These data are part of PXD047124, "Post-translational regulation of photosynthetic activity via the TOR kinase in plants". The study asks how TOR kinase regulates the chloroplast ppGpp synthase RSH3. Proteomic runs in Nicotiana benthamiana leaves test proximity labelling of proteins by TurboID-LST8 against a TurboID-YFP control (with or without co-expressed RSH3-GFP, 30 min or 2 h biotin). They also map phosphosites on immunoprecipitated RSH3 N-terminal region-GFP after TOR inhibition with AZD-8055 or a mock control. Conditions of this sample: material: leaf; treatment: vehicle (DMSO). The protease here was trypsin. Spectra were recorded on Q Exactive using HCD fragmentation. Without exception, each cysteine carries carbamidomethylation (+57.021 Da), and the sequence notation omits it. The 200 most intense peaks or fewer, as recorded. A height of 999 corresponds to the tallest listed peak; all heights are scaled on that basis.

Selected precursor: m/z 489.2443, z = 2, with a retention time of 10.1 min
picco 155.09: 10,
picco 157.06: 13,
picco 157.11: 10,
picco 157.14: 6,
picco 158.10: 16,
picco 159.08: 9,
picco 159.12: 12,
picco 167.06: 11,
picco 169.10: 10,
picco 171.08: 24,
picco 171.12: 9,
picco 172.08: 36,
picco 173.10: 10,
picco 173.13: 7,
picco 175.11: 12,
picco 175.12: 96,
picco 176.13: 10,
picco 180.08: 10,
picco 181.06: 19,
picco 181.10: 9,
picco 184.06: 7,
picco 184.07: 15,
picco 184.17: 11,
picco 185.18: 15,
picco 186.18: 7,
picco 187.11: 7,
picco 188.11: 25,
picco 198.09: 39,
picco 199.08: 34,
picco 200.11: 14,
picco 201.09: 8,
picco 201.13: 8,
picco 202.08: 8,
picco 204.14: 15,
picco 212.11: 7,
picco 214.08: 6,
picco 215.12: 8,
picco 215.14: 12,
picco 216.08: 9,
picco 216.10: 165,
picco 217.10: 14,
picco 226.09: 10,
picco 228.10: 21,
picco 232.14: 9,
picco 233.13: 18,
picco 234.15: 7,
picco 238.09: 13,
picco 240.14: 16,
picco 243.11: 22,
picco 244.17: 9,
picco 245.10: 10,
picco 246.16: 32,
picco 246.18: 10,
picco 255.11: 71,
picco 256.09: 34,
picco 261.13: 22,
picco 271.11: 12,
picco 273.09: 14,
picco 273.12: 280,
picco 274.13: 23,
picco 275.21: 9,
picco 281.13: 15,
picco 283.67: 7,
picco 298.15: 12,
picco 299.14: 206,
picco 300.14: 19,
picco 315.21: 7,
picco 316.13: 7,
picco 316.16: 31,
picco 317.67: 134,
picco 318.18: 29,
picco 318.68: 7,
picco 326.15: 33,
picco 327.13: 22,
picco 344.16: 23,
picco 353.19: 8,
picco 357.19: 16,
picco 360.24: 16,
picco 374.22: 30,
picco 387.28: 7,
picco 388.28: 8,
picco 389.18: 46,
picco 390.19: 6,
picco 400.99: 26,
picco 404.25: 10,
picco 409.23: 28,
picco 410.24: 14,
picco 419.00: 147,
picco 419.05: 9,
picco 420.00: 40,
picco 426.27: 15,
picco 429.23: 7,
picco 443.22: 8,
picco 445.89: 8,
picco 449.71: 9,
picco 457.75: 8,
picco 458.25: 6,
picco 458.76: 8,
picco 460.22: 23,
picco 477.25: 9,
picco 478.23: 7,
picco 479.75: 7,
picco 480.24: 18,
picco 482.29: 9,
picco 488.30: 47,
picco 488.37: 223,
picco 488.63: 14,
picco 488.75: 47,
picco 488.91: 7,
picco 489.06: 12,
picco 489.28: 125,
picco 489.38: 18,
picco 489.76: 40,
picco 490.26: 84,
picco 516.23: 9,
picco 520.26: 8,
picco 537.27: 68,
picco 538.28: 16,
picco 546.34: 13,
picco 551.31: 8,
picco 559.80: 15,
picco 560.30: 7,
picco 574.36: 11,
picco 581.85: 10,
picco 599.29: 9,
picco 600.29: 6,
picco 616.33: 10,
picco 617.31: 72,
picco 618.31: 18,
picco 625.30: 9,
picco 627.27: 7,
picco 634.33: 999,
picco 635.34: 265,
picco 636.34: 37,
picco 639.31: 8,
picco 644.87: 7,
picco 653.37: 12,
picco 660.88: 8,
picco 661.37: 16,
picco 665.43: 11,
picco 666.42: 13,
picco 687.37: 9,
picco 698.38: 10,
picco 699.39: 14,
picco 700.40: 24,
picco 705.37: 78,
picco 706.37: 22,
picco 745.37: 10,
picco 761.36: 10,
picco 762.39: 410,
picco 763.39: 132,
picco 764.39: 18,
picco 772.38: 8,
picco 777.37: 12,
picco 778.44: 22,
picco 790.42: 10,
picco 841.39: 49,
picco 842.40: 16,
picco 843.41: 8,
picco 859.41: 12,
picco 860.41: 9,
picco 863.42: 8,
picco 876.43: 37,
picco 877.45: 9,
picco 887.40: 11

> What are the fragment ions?
m/z 255.11: b3-H2O
m/z 256.09: b3-NH3
m/z 273.12: b3
m/z 317.67: y5++
m/z 326.15: b4-H2O
m/z 327.13: b4-NH3
m/z 353.19: y6++
m/z 357.19: y3-NH3
m/z 374.22: y3
m/z 389.18: internal PYQ
m/z 390.19: internal PYQ isotope
m/z 480.24: precursor-H2O++
m/z 617.31: y5-NH3
m/z 618.31: y5-NH3 isotope
m/z 634.33: y5
m/z 635.34: y5 isotope
m/z 636.34: y5 2nd isotope
m/z 705.37: y6
m/z 706.37: y6 isotope
m/z 745.37: y7-NH3
m/z 762.39: y7
m/z 763.39: y7 isotope
m/z 764.39: y7 2nd isotope
m/z 859.41: y8-NH3
m/z 860.41: y8-NH3 isotope
m/z 876.43: y8

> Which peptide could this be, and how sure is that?
TNGAPYQAR
Match confidence: confident